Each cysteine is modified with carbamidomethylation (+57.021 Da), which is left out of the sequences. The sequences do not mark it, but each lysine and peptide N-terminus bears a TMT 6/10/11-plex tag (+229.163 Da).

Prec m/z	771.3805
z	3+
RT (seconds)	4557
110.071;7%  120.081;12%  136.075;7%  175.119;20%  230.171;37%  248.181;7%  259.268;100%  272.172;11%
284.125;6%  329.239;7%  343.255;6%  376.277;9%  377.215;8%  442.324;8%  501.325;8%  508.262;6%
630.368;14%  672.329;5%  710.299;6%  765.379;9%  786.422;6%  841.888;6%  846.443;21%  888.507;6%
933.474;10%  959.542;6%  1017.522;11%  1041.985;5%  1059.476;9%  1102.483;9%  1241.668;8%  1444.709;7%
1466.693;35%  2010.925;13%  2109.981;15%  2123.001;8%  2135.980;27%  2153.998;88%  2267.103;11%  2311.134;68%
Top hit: none found

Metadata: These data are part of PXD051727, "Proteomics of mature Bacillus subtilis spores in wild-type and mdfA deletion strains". Sampled organism(s): Bacillus subtilis PY79. Spores lysed in 8 M urea, reduced with TCEP, alkylated with chloroacetamide, digested with LysC and trypsin, C18 desalted, TMT10plex labelled, high-pH reversed-phase fractionated into 8 fractions; nano-UPLC C18 with Orbitrap Fusion Lumos HCD data-dependent acquisition. Conditions of this sample: strain: PY79; material: mature spores; extract: high pH reversed-phase peptide fraction; fraction: 4. Protease used: trypsin.